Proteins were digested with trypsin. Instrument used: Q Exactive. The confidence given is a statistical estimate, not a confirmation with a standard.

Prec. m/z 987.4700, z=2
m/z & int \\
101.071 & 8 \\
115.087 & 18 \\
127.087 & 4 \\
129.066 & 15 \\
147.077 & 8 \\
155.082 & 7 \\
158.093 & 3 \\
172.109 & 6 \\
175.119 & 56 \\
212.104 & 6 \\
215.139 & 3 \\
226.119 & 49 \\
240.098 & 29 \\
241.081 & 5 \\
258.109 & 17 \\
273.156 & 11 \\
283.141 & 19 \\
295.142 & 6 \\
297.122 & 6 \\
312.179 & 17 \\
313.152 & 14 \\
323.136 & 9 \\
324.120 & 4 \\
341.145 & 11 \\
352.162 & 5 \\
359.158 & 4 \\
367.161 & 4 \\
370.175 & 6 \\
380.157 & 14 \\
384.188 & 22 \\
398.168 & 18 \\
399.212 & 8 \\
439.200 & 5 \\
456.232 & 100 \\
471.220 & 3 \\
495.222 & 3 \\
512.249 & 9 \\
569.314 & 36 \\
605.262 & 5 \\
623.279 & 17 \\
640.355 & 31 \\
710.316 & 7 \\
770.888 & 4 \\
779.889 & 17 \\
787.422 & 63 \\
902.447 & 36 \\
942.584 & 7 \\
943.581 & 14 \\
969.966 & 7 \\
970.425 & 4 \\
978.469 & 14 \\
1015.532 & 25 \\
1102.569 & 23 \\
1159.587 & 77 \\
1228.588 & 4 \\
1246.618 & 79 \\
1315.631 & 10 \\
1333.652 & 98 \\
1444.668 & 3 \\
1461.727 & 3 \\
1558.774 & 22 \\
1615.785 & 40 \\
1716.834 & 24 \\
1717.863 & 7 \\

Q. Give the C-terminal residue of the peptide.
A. R (arginine).

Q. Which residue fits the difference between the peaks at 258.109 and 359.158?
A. Here the gap is 101.049, a match for threonine (T) with its residue mass of 101.048.

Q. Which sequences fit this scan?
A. EQTGPQSSGSLDFAIGSHR
Assignment confidence: 0.99

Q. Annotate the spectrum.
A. {"456.232": "y4", "1333.652": "y13", "1246.618": "y12", "1159.587": "y11", "787.422": "y7", "175.119": "y1", "226.119": "internal-PQ", "1615.785": "y16", "902.447": "y8", "569.314": "y5", "640.355": "y6", "240.098": "b2-H2O", "1015.532": "y9", "1716.834": "y17", "1102.569": "y10", "1558.774": "y15", "384.188": "internal-QTGP", "283.141": "internal-GPQ", "398.168": "b4-H2O", "623.279": "b6-H2O", "312.179": "y2", "258.109": "b2", "779.889": "y15^2", "313.152": "internal-PQS", "978.469": "p-H2O^2", "341.145": "b3-H2O", "1315.631": "y13-H2O", "101.071": "Q immonium", "399.212": "y3", "710.316": "b7-H2O", "155.082": "internal-GP", "370.175": "internal-GPQS", "295.142": "internal-PQS-H2O", "241.081": "b2-NH3", "439.200": "y4-NH3", "359.158": "b3", "127.087": "internal-GP-CO", "770.888": "y15-H2O^2", "495.222": "b5-H2O", "1461.727": "y14", "158.093": "y1-NH3"}

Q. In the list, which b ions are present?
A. b2 and b3.

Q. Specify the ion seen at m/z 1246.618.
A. The peak at m/z 1246.618 is the ion y12, which here means the last 12 residues (SGSLDFAIGSHR), charge 1+.

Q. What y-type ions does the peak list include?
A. y1, y2, y3, y4, y5, y6, y7, y8, y9, y10, y11, y12, y13, y14, y15, y16 and y17.

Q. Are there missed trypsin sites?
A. Missed sites: 0.